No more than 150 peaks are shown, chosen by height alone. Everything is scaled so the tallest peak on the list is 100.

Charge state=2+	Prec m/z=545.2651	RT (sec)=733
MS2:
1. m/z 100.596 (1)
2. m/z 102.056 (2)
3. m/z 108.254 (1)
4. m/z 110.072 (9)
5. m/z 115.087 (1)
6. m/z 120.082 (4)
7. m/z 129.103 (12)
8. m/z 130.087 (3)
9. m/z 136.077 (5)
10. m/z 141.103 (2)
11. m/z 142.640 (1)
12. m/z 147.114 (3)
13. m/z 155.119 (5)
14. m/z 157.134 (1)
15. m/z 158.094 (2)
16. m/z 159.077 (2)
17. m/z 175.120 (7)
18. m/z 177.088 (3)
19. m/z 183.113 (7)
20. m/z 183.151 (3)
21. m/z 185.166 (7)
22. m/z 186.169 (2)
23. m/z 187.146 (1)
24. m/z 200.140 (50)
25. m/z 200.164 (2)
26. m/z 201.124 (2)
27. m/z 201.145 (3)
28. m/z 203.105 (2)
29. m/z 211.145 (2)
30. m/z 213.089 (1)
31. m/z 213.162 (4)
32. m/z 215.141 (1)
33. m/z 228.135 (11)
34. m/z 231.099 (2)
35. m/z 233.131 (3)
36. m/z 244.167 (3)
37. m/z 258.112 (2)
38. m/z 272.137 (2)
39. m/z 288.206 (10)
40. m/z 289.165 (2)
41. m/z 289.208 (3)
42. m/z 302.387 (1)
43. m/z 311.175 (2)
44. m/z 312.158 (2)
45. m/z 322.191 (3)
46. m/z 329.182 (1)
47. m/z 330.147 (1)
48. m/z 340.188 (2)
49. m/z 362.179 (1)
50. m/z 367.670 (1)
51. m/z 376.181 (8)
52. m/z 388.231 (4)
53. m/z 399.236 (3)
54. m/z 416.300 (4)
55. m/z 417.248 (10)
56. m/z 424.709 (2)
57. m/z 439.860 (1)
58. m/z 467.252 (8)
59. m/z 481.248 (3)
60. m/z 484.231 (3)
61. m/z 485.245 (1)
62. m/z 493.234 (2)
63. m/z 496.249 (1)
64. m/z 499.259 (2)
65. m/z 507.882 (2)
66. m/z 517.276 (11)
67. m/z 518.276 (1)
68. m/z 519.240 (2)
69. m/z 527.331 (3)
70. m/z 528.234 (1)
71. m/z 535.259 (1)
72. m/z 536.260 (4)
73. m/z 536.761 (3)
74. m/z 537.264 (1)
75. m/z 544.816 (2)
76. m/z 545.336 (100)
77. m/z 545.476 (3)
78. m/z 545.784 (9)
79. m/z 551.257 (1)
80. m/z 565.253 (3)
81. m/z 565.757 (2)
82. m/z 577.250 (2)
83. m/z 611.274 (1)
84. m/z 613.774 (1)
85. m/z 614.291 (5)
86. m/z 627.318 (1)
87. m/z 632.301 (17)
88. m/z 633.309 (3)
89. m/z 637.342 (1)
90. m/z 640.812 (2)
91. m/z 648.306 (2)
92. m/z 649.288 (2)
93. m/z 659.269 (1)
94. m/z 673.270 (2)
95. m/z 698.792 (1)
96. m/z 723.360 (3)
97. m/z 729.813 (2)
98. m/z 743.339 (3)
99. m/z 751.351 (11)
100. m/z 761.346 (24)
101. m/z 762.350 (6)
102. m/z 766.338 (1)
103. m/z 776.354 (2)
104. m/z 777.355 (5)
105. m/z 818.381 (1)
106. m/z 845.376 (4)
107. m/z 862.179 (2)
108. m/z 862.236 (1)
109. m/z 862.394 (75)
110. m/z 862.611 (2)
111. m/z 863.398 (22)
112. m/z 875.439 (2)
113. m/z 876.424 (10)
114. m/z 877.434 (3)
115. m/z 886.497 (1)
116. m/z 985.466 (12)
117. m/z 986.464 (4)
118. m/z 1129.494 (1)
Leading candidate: NLTEDEVNR
Match probability: 0.99
PTMs: none
Formula: C43H72N14O19
Calculated monoisotopic mass: 1088.5098 Da
Precursor mass error: +5.3 ppm
Matched intensity: 43%
Backbone bonds with an ion: 7 of 8
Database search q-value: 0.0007
Neutral mass: 1088.516 Da
Labelled peaks: 102.056 imm. E; 158.094 y1-NH3+; 175.120 y1+; 187.146 internal LT-CO; 200.140 a2+; 201.145 a2+ iso1; 203.105 internal TE-CO; 213.089 internal TE-H2O; 215.141 internal LT; 228.135 b2+; 231.099 internal TE; 272.137 y2-NH3+; 289.165 y2+; 311.175 b3-H2O+; 312.158 b3-NH3+; 329.182 b3+; 388.231 y3+; 499.259 y4-H2O+; 517.276 y4+; 518.276 y4+ iso1; 536.260 parent-H2O++; 536.761 parent-H2O++ iso1; 537.264 parent-H2O++ iso2; 614.291 y5-H2O+; 632.301 y5+; 633.309 y5+ iso1; 743.339 y6-H2O+; 761.346 y6+; 762.350 y6+ iso1; 845.376 y7-NH3+; 862.394 y7+; 863.398 y7+ iso1

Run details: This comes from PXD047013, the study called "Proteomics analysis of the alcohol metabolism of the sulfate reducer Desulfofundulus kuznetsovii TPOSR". In terms of species, the sample is from Desulfofundulus sp. TPOSR. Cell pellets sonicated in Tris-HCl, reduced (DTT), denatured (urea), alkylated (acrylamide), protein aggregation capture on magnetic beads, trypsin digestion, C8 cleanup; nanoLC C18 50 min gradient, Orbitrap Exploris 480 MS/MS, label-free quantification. Experimental condition: strain: TPOSR (DSM 110707); genome: GCF_011393055.1; material: cells; treatment: methanol (20 mM) as electron donor; time: mid-exponential phase. The protease used was trypsin. Recorded with HCD fragmentation (instrument: Orbitrap Exploris 480).